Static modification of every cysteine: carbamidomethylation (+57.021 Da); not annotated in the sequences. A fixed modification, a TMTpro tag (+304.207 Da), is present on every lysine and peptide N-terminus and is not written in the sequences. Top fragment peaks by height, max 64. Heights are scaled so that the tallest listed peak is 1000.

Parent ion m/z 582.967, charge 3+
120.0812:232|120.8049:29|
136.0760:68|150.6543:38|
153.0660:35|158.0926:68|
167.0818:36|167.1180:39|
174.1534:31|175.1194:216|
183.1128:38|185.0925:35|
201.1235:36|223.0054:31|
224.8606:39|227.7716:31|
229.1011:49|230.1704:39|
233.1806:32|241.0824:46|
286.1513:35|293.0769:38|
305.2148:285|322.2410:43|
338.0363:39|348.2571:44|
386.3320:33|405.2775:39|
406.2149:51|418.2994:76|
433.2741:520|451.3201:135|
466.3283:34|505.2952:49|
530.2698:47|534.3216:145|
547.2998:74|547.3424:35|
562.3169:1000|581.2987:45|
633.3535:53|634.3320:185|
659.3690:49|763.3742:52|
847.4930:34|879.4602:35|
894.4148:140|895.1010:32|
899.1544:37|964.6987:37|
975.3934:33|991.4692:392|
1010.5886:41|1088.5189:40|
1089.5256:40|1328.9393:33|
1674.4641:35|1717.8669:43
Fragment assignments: 562.3169 (b2); 433.2741 (b1); 991.4692 (y8); 305.2148 (tag ion); 120.0812 (imm. F); 175.1194 (y1); 634.3320 (y5); 534.3216 (a2); 894.4148 (y7); 547.2998 (y4); 158.0926 (y1-NH3); 763.3742 (y6); 229.1011 (int. PM); 659.3690 (b3); 530.2698 (y4-NH3); 1089.5256 (y9 isotope); 1088.5189 (y9); 405.2775 (a1); 167.0818 (int. SP-H2O); 286.1513 (y2-NH3); 185.0925 (int. SP)
Call: QEPPPMESPFQR [99%]
Explained intensity: 70% | Cleavages seen: 9 of 11 | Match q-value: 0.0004 | From protein: Transient receptor potential cation channel subfamily V member 2 (Trpv2, Q9WUD2) | Taxon: Rattus norvegicus | Order not fixed by the main ion series: P9-Q11

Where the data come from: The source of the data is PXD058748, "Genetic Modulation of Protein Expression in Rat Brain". Derived from Rattus norvegicus. The sample: material: whole brain. Digestion enzyme: trypsin. The instrument in this experiment was Orbitrap Fusion; ions were fragmented by HCD.